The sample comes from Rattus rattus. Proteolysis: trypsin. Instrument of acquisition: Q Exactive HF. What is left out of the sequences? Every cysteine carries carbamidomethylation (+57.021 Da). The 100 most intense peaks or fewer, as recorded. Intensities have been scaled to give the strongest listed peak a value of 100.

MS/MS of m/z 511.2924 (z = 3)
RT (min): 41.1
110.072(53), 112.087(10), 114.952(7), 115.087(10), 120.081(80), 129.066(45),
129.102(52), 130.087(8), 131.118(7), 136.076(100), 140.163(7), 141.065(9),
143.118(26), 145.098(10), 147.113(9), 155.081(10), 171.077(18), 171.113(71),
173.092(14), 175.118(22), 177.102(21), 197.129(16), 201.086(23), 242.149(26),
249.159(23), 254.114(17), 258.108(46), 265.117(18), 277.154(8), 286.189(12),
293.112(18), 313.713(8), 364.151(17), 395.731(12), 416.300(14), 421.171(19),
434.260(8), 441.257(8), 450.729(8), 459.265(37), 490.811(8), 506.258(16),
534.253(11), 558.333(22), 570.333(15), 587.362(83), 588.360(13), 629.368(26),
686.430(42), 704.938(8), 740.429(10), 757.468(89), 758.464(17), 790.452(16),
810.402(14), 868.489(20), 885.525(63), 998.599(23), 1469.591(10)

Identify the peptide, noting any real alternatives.
* LGAEYLQAVGNIRK	near certain

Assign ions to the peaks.
Y immonium at 136.076, y7 at 757.468, y5 at 587.362, b2 at 171.113, y8 at 885.525, y1-18 at 129.102, internal GAE at 258.108, internal GA at 129.066, y6 at 686.430, a2 at 143.118, b3 at 242.149, internal AE at 201.086, internal YL-28 at 249.159, internal GAEY at 421.171, internal EY at 293.112, internal EY-28 at 265.117, internal AEY at 364.151, a5 at 506.258, y5-17 at 570.333, y3 at 416.300, internal AE-28 at 173.092, y5 13C at 588.360, y2-17 at 286.189, b5 at 534.253, R-17 immonium at 112.087, y1 at 147.113, y1-17 at 130.087, internal GNIR at 441.257, internal YL at 277.154